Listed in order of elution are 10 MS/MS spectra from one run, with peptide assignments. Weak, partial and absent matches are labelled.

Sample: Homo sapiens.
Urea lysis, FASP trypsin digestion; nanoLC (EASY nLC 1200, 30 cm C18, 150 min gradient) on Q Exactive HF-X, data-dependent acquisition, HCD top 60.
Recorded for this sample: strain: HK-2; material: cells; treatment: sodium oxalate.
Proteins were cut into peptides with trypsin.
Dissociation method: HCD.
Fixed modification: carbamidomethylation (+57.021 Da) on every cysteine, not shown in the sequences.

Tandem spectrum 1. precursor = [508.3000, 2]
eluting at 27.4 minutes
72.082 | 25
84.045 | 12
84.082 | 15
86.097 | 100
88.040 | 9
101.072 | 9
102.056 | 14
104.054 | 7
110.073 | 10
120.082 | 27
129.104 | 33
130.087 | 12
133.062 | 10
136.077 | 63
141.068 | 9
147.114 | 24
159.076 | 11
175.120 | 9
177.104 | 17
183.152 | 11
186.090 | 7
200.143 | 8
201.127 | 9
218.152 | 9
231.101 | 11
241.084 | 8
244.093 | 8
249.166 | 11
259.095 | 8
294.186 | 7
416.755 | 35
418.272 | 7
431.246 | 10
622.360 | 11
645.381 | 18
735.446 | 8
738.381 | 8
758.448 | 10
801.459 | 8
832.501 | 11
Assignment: DQQLLTVAK
Estimated confidence: low, 55%
Could also be: SAVTTVVNPK [very low, 10%]
Precursor neutral mass: 1014.585 Da
What each peak is (best match): imm. V (72.082), imm. Q-NH3 (84.045), imm. K-NH3 (84.082), imm. L/I (86.097), a1 (88.040), imm. Q (101.072), y1-H2O (129.104), y1-NH3 (130.087), y1 (147.114), y2-NH3 (201.127), y2 (218.152), b2 (244.093), y4 (418.272)

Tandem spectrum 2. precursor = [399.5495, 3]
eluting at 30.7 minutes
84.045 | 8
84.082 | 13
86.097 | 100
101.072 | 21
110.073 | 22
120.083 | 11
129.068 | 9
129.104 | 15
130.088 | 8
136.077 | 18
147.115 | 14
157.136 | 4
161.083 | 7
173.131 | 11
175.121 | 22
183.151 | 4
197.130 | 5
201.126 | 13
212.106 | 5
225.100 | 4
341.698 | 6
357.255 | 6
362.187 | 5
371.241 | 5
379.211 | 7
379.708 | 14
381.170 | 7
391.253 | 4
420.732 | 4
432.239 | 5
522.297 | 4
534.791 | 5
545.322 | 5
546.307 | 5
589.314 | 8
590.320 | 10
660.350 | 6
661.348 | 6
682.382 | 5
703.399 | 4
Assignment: GADLSAHLWAR
Estimated confidence: very high, 99%
PTMs: none | Calculated monoisotopic mass: 1195.6098 Da | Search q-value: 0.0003 | Precursor neutral mass: 1195.627 Da | Stretches of unproven order: G1-A2, D3-L4, S5-A6, W9-A10
What each peak is: imm. L/I (86.097), a2 (101.072), imm. H (110.073), b2 (129.068), int(LS-CO) (173.131), y1 (175.121), int(LS) (201.126), y5^2 (341.698), y7^2 (420.732), y3 (432.239), y9^2 (534.791), y4 (545.322), y5 (682.382)

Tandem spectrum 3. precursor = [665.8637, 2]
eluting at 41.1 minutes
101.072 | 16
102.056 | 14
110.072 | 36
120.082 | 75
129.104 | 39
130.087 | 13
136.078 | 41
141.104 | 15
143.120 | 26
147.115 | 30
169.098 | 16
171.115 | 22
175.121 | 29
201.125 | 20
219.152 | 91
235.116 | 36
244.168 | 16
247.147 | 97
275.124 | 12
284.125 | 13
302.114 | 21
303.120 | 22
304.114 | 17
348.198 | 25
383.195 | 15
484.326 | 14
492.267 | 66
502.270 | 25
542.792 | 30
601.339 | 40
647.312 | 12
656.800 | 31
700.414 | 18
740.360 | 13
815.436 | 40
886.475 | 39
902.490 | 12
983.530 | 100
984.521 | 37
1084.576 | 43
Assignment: FVTPADVVSGNPK
Estimated confidence: very high, 99%
PTMs: none | Calculated monoisotopic mass: 1329.6929 Da | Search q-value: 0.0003 | Precursor neutral mass: 1329.713 Da | Stretches of unproven order: F1-V2, S9-N11
What each peak is: imm. F (120.082), y1-H2O (129.104), y1-NH3 (130.087), int(PA-CO) (141.104), y1 (147.115), int(PA) (169.098), int(VT) (201.125), a2 (219.152), y2 (244.168), b2 (247.147), b3 (348.198), int(PADV) (383.195), y10^2 (492.267), y5 (502.270), y11^2 (542.792), y6 (601.339), y7 (700.414), y8 (815.436), y9 (886.475), y10 (983.530), y11 (1084.576)

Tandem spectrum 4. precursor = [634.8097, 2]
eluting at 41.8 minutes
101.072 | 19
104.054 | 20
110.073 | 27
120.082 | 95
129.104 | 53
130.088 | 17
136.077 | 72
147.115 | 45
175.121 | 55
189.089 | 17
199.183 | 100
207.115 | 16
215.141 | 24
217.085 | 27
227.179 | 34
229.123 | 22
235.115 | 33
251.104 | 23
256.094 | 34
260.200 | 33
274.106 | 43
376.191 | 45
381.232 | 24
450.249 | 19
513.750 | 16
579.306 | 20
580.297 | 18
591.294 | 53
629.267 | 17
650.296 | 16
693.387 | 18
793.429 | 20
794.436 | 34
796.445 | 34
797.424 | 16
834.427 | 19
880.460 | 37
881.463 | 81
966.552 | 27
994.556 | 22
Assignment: SEFAALMNTER
Estimated confidence: very high, 98%
PTMs: none | Calculated monoisotopic mass: 1267.5867 Da | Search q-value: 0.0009 | Precursor neutral mass: 1267.605 Da | Stretches of unproven order: F3-A4, A5-L6, M7-E10
What each peak is: imm. M (104.054), imm. F (120.082), y1 (175.121), a2 (189.089), b2 (217.085), y10^2 (591.294), y5 (650.296), y7 (834.427)

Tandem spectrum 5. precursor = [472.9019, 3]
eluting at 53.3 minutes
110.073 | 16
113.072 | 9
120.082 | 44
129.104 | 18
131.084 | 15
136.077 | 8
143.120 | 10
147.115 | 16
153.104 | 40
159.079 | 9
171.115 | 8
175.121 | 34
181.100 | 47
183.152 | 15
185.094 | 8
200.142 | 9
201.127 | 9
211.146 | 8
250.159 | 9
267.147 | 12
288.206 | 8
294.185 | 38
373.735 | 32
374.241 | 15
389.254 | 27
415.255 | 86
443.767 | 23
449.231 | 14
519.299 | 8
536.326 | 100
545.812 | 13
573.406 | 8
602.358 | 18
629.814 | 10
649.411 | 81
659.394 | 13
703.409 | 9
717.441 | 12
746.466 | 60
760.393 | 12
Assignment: GTFDVHLDLEDR
Estimated confidence: low, 45%
Precursor neutral mass: 1415.684 Da
What each peak is: imm. H (110.073), imm. F (120.082), a2 (131.084), b2 (159.079), y1 (175.121), y7^2 (449.231), y10^2 (629.814), y6 (760.393)

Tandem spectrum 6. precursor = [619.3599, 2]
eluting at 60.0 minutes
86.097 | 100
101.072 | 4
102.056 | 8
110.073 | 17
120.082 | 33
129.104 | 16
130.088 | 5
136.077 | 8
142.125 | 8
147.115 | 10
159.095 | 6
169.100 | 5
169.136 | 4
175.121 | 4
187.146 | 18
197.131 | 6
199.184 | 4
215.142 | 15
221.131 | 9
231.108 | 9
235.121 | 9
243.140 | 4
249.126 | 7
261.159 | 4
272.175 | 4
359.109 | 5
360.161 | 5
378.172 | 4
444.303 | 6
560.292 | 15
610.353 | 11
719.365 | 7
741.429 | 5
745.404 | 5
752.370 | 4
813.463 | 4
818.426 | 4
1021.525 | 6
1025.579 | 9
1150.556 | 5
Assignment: unknown
Precursor neutral mass: 1236.705 Da

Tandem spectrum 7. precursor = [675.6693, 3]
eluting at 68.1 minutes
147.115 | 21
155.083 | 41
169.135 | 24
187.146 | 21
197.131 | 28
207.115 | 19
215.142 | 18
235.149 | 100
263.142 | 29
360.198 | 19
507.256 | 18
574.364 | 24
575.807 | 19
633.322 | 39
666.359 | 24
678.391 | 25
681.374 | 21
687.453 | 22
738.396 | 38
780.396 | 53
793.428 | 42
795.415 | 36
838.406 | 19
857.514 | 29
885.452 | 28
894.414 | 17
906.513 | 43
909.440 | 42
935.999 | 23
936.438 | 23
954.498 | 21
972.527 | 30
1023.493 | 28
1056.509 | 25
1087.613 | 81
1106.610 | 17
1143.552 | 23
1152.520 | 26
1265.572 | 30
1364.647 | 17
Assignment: GPPVYFVLEEGHDYTSSK
Estimated confidence: low, 50%
Precursor neutral mass: 2023.986 Da
What each peak is: y1 (147.115), b2 (155.083), y11 (1265.572), y12 (1364.647)

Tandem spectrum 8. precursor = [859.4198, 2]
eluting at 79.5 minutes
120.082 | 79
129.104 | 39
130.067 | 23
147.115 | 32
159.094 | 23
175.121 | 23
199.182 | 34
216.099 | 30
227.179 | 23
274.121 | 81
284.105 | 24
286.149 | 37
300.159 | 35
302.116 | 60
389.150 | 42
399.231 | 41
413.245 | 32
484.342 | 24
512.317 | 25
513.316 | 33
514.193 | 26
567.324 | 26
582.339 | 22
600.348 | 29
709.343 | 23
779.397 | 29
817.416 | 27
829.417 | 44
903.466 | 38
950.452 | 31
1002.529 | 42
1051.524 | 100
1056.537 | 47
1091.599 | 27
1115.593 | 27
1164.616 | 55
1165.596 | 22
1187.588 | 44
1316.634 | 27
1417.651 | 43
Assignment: DGFSFIGNTGPYEVSK
Estimated confidence: low, 60%
Precursor neutral mass: 1716.825 Da
What each peak is: imm. F (120.082), y1 (147.115), b3-H2O (302.116), b4-H2O (389.150), y7 (779.397), y10 (1051.524)

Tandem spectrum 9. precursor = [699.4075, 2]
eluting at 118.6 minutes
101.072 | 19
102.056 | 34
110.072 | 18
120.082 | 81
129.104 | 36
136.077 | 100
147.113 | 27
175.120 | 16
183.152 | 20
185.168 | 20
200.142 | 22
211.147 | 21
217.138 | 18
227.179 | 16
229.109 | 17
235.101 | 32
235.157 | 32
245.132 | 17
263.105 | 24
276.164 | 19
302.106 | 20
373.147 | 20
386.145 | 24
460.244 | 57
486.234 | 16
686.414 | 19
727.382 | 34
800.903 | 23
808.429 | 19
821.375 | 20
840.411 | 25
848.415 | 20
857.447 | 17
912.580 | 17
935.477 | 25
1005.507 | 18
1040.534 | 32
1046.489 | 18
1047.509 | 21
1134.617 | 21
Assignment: DGEALLILLPSEK
Estimated confidence: low, 60%
Precursor neutral mass: 1396.800 Da
What each peak is: imm. E (102.056), y1-H2O (129.104), y1 (147.113), y4 (460.244), y6 (686.414), y8 (912.580)

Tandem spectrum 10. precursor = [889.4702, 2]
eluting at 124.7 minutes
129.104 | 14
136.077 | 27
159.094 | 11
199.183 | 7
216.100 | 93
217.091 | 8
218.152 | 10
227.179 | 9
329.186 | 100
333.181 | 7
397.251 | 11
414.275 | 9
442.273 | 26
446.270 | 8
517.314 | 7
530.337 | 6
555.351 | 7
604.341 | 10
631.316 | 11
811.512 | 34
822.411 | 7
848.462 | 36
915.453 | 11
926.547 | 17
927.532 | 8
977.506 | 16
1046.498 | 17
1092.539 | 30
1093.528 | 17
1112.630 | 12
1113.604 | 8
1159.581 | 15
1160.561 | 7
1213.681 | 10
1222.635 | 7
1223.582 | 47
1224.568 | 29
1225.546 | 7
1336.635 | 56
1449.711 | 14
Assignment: none found
Precursor neutral mass: 1776.926 Da